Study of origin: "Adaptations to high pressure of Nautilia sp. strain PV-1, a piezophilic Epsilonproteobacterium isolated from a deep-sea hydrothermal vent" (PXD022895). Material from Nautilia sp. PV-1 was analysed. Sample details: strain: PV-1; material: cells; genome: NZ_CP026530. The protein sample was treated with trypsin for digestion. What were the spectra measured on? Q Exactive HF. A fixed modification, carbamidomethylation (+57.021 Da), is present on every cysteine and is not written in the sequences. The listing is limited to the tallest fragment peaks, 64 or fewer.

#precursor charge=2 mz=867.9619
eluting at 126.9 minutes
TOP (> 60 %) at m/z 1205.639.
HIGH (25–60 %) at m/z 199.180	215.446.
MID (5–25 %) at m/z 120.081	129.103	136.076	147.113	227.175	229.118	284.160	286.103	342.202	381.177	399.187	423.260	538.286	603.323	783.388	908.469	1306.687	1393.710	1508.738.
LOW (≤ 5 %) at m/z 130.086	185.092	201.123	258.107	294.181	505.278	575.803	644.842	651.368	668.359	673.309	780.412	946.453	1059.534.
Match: ILDSTPSIQEIDYIK, 0.99
Mods: none; Monoisotopic mass: 1733.9087 Da; Mass error: +0.3 ppm; Bond coverage: 10 of 14; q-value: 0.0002
Peak assignments:
| m/z | ion |
|---|---|
| 147.113 | y1 +K |
| 423.260 | y3 +YI |
| 538.286 | y4 +D |
| 651.368 | y5 +I |
| 780.412 | y6 +E |
| 908.469 | y7 +Q |
| 1205.639 | y10 +PSI |
| 603.323 | y10++ |
| 1306.687 | y11 +T |
| 1393.710 | y12 +S |
| 1508.738 | y13 +D |
| 227.175 | b2 +IL |
| 342.202 | b3 +D |
| 129.103 | y1-H2O |
| 130.086 | y1-NH3 |
| 644.842 | y11-H2O++ |
| 199.180 | a2 |
| 185.092 | PS internal |
| 201.123 | SI internal |
| 229.118 | LD internal |
| 258.107 | QE internal |
| 668.359 | PSIQEI internal |
| 136.076 | Imm-Y |